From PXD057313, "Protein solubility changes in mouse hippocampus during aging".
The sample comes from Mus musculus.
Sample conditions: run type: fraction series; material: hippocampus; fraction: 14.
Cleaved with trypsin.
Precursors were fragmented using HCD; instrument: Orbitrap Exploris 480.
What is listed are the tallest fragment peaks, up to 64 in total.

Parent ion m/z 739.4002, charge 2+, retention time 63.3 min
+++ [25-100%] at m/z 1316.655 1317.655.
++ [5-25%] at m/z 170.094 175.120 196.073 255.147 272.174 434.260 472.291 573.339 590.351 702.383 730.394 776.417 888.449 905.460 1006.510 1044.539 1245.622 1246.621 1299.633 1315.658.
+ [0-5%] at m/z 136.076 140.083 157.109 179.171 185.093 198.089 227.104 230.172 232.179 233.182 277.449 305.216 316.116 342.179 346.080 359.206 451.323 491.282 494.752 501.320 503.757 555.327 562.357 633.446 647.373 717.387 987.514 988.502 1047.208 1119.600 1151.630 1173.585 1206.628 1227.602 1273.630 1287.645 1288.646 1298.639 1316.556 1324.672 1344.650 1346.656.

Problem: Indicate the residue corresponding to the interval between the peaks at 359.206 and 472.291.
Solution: The peaks are 113.085 apart, matching leucine or isoleucine (L/I) with residue mass 113.084.

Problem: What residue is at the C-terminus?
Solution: Arginine (R)

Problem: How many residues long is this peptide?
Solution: 11 residues in total.

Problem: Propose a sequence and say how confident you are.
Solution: [TMTpro]-EGVGEETLSPR
Assignment confidence: 99%

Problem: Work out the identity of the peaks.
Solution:
| m/z | ion |
|---|---|
| 175.120 | y1+ |
| 272.174 | y2+ |
| 359.206 | y3+ |
| 472.291 | y4+ |
| 573.339 | y5+ |
| 702.383 | y6+ |
| 888.449 | y8+ |
| 987.514 | y9+ |
| 1044.539 | y10+ |
| 434.260 | b1+ |
| 491.282 | b2+ |
| 590.351 | b3+ |
| 647.373 | b4+ |
| 776.417 | b5+ |
| 905.460 | b6+ |
| 1006.510 | b7+ |
| 1119.600 | b8+ |
| 1206.628 | b9+ |
| 157.109 | y1-H2O+ |
| 255.147 | y2-NH3+ |
| 342.179 | y3-NH3+ |
| 555.327 | y5-H2O+ |
| 988.502 | b7-H2O+ |
| 562.357 | a3+ |
| 730.394 | prec-H2O++ |
| 316.116 | int(GEE) |
| 305.216 | tag ion |

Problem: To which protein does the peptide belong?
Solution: Cingulin-like protein 1 (Cgnl1, Q6AW69), residues 244 to 254.

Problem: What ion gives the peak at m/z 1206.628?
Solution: It is b9+ at m/z 1206.628: the first 9 residues (EGVGEETLS), charge 1+.

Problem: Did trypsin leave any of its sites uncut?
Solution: It has none.

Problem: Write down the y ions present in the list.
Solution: y1, y2, y3, y4, y5, y6, y8, y9 and y10.